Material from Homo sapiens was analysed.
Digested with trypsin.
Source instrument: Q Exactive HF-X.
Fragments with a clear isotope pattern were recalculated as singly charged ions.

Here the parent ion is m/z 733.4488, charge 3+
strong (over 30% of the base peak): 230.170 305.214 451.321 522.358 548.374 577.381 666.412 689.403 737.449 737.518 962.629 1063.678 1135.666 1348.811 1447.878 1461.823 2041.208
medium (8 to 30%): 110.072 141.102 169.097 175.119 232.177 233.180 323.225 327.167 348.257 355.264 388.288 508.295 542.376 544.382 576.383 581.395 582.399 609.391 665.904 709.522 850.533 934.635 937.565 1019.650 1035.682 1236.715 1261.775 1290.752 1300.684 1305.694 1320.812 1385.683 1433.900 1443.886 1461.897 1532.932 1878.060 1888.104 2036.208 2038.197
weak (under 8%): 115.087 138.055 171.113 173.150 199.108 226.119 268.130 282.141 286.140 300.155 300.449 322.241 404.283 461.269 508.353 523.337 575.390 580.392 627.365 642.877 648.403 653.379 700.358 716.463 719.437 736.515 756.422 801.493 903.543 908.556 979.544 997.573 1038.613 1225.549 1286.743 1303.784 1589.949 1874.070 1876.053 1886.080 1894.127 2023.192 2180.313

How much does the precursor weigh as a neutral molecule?
2197.325 Da; that is (m/z − 1.00728) times 3.

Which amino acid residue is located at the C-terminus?
K, lysine.

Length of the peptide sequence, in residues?
13 residues long.

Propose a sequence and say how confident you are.
* (tmtpro)-K(tmtpro)PQTPTSLAGSAK(tmtpro)	99%

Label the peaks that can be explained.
{"451.321": "y1", "522.358": "y2", "609.391": "y3", "666.412": "y4", "737.449": "y5", "850.533": "y6", "937.565": "y7", "1038.613": "y8", "1135.666": "y9", "1236.715": "y10", "1461.823": "y12", "737.518": "b1", "962.629": "b3", "1063.678": "b4", "1261.775": "b6", "1348.811": "b7", "1461.897": "b8", "1532.932": "b9", "1589.949": "b10", "648.403": "y4-H2O", "719.437": "y5-H2O", "523.337": "b4-H2O^2", "665.904": "b7-H2O^2", "1443.886": "b8-H2O", "709.522": "a1", "934.635": "a3", "1035.682": "a4", "1320.812": "a7", "1433.900": "a8", "171.113": "int. TP-CO", "199.108": "int. TP", "226.119": "int. PQ", "268.130": "int. PTS-H2O", "286.140": "int. PTS", "300.155": "int. TPT", "327.167": "int. PQT", "305.214": "intact tag"}

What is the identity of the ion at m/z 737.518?
The peak at m/z 737.518 is assigned to b1, which represents the first residue (K), charge 1+.

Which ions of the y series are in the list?
y1, y2, y3, y4, y5, y6, y7, y8, y9, y10 and y12.

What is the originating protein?
Unconventional myosin-XVIIIb (MYO18B, Q8IUG5), residues 2450 to 2462.

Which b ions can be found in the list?
b1, b3, b4, b6, b7, b8, b9 and b10.